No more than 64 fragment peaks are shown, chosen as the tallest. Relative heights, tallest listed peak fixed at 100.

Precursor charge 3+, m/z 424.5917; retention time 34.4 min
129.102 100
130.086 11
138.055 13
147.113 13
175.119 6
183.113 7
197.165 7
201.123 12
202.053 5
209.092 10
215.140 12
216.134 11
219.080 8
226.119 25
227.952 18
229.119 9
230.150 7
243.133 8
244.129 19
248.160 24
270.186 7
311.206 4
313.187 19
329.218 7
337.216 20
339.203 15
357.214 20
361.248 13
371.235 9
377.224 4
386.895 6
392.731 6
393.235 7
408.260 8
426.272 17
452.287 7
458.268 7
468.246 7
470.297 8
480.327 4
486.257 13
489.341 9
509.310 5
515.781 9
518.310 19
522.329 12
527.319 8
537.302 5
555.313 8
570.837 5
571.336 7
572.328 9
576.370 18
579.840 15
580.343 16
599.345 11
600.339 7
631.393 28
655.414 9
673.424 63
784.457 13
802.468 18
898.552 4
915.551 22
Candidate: KIVEEPKSLTK, secure
Elemental formula: C57H102N14O18
Calculated mass: 1270.7497 Da
Intensity explained: 46%
Cleavages seen: 6 of 10
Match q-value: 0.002
Ion assignments: y1-18 (129.102), y6 (673.424), y2 (248.160), y6^2 (337.216), PKS internal (313.187), y5 (576.370), y7 (802.468), PKSL internal (426.272), y1 (147.113), y3 (361.248), y7-18 (784.457), y1-17 (130.086), b5 (599.345), y6-18 (655.414), PKSLT internal (527.319), b4 (470.297), KSL internal (329.218), y2-18 (230.150), b4-18 (452.287), y7-18^2 (392.731), KSL-18 internal (311.206)

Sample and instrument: The study covers Mus musculus and Heterocephalus glaber. Sample conditions: extract: in-gel tryptic digest. The proteins were cleaved with trypsin. Fragmentation: HCD; instrument: Orbitrap Exploris 480.